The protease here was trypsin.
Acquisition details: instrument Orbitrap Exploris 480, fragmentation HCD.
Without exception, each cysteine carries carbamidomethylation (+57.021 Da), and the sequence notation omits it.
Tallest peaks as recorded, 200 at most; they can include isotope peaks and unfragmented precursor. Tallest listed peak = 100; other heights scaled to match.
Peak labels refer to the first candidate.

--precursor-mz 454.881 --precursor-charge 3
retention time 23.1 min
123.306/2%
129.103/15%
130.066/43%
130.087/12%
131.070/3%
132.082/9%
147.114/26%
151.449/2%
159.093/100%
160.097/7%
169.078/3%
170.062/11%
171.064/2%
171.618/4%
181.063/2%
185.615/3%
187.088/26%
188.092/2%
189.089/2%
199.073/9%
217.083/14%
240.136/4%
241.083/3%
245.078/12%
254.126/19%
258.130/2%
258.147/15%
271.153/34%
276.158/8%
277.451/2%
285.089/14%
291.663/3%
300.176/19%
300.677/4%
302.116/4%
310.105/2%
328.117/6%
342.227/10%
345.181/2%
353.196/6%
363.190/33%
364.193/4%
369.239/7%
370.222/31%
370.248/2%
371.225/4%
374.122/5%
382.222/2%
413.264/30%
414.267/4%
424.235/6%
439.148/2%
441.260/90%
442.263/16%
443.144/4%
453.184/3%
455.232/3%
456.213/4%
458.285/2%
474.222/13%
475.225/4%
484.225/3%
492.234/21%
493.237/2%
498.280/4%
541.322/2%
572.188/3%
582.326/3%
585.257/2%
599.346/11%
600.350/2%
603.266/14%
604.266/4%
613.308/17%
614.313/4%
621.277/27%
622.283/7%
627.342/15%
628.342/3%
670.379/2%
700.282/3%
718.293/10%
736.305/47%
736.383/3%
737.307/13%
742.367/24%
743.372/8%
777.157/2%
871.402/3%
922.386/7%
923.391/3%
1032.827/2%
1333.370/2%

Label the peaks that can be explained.
147.114 = y1 +K; 276.158 = y2 +E; 363.190 = y3 +S; 492.234 = y4 +E; 621.277 = y5 +E; 736.305 = y6 +D; 922.386 = y7 +W; 271.153 = b2 +NR; 370.222 = b3 +V; 185.615 = b3^2+; 441.260 = b4 +A; 627.342 = b5 +W; 742.367 = b6 +D; 129.103 = y1-18; 130.087 = y1-17; 258.147 = y2-18; 345.181 = y3-18; 474.222 = y4-18; 603.266 = y5-18; 718.293 = y6-18; 453.184 = y7-17^2+; 254.126 = b2-17; 353.196 = b3-17; 424.235 = b4-17; 342.227 = a3; 413.264 = a4; 599.346 = a5; 189.089 = internal ES-28; 199.073 = internal ES-18; 217.083 = internal ES; 245.078 = internal DE; 302.116 = internal WD; 374.122 = internal DEE; 159.093 = Imm-W; 160.097 = Imm-W M+1; 364.193 = y3 M+1; 371.225 = b3 M+1; 414.267 = a4 M+1; 442.263 = b4 M+1; 475.225 = y4-18 M+1; 493.237 = y4 M+1; 600.350 = a5 M+1; 604.266 = y5-18 M+1; 622.283 = y5 M+1; 628.342 = b5 M+1; 737.307 = y6 M+1; 743.372 = b6 M+1; 923.391 = y7 M+1

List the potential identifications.
NRVAWDEESEK (confidence 99%)

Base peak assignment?
m/z: 159.093 | Ion: Imm-W | Description: the immonium ion of tryptophan

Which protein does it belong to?
Unconventional myosin-Va isoform X1 (LOC113499869, A0A7E5W6V9), residues 1021 to 1031.

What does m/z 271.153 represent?
The annotation at m/z 271.153 is b2, which stands for the first 2 residues (NR), charge 1+.